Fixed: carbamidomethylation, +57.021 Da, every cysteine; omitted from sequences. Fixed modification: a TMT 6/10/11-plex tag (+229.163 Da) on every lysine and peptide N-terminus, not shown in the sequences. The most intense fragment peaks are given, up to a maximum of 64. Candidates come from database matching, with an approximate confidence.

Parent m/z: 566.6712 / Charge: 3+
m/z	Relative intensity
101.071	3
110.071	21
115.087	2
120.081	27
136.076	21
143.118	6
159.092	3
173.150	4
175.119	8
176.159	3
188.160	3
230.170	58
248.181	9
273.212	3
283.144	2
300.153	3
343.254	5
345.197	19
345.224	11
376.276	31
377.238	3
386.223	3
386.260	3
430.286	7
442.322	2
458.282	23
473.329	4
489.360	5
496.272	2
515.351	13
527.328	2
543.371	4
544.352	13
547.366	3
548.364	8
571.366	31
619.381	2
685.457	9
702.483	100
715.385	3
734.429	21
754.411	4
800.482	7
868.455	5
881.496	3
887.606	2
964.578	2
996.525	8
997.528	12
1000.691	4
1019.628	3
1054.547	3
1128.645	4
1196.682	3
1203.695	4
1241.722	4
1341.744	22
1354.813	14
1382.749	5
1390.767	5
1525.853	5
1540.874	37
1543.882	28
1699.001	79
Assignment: DLLYFDGLRK (98%)
Modifications: only the fixed ones | Molecular formula: C74[13C]8H130N16[15N]2O20 | Calculated mass: 1696.9918 Da | Explained intensity: 50% | Cleavages seen: 7 of 9 | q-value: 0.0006 | Measured neutral mass: 1696.992 Da | Order not shown by the fragments: G7-R9
Peaks accounted for: 120.081 immonium F, 136.076 immonium Y, 230.170 tag ion, 345.197 b1, 376.276 y1, 430.286 a2, 458.282 b2, 515.351 y2-NH3, 543.371 a3, 571.366 b3, 685.457 y4-NH3, 702.483 y4, 734.429 b4, 800.482 y5-NH3, 881.496 b5, 964.578 y6, 996.525 b6

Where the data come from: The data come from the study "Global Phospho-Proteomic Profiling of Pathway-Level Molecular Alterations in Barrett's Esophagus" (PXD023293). The sample originates from Homo sapiens. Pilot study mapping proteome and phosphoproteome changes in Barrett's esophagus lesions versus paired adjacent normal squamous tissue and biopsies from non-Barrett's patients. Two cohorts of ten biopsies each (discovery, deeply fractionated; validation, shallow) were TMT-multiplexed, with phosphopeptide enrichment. The sample: material: esophageal biopsy; multiplexed: Barrett's esophagus, paired adjacent normal and non-Barrett's control biopsies. Cleaved with trypsin. Acquisition instrument: Q Exactive HF-X. Where isotope peaks gave a fragment's charge, it was converted to its singly charged m/z.